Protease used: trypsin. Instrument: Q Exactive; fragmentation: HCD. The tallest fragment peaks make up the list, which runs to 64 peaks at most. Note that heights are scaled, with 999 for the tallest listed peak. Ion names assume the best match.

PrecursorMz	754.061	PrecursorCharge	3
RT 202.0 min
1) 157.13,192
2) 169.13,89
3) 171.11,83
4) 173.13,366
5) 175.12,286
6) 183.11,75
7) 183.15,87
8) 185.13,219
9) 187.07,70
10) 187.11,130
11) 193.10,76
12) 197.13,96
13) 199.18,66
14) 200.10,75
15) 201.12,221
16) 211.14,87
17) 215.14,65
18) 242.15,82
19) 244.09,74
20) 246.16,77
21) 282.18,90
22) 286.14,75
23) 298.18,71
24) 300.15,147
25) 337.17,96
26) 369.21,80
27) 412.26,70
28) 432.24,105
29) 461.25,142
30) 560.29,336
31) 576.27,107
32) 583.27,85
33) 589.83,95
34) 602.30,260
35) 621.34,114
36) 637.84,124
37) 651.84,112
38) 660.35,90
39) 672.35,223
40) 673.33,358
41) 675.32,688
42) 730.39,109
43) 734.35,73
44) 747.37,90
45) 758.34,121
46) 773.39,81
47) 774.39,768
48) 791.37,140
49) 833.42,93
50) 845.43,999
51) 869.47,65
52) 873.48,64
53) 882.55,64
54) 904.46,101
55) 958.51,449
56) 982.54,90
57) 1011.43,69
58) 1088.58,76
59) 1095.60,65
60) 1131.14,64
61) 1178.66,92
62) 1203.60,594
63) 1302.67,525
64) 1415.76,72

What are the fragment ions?
y1+ +R at 175.12, y2+ +A at 246.16, y3+ +W at 432.24, y4+ +Q at 560.29, y5+ +D at 675.32, y6+ +V at 774.39, y7+ +A at 845.43, y8+ +L at 958.51, y19+++ at 730.39, b2+ +AD at 187.07, b3+ +L at 300.15, b6+ +IAH at 621.34, b10+ at 1088.58, b11+ +D at 1203.60, b11++ at 602.30, b12+ +V at 1302.67, b12++ at 651.84, b13+ +L at 1415.76, IA-CO internal at 157.13, AV internal at 171.11, IA internal at 185.13, QL internal at 242.15, DQ internal at 244.09, AVD internal at 286.14, PQLED internal at 583.27

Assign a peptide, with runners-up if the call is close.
{"ADLIAHPQLEDVLAVDQWAR": "99%"}